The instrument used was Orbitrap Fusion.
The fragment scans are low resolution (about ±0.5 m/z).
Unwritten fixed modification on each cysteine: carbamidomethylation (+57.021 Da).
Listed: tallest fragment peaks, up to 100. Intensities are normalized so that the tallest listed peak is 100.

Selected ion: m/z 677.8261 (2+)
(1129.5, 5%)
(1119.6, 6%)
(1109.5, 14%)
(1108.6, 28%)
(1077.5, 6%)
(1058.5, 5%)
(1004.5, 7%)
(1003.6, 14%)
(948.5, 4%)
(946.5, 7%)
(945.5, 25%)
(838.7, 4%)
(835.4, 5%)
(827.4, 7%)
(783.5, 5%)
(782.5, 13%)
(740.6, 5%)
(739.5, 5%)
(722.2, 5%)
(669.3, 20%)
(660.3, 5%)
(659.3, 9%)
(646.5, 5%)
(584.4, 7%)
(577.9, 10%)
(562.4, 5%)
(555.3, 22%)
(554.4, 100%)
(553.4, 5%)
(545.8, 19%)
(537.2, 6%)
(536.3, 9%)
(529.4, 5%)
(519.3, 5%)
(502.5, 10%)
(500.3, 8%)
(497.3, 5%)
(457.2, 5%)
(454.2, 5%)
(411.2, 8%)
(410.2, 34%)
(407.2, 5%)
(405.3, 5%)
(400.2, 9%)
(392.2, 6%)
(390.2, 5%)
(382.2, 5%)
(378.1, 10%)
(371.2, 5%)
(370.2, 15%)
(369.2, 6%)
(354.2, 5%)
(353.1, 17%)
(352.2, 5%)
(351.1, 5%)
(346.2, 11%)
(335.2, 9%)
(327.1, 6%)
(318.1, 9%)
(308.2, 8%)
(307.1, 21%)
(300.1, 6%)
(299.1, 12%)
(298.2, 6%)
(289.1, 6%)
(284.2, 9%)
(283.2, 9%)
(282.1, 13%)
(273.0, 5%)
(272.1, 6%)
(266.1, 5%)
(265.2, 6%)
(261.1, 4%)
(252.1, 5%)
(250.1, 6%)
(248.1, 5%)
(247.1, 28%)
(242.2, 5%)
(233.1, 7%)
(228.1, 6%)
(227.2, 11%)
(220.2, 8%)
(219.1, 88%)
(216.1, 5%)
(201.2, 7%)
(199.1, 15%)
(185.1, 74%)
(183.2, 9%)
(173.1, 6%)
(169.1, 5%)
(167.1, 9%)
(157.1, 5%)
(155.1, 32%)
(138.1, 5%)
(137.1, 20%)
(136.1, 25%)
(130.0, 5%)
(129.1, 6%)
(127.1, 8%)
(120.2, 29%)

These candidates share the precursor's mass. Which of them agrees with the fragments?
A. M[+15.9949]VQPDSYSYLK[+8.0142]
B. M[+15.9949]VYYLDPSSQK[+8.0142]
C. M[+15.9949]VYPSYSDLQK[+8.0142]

The answer is B. How many b and y ions does each candidate match? 4 for A, 12 for B and 8 for C.

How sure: 0.99
Marked peaks: {"a1": 120.2, "imm Y": 136.1, "y1": 155.1, "a2": 219.1, "b2": 247.1, "y2-H2O": 265.2, "y2": 283.2, "y6++": 335.2, "y3-H2O": 352.2, "y3-NH3": 353.1, "y3-NH3 M+1": 354.2, "y3": 370.2, "a3": 382.2, "b3-H2O": 392.2, "b3": 410.2, "b3 M+1": 411.2, "y4": 457.2, "y5-H2O": 536.3, "y9-H2O++": 545.8, "y5": 554.4, "y6": 669.3, "y7": 782.5, "y8": 945.5, "y8 M+1": 946.5, "y9": 1108.6, "y9 M+1": 1109.5}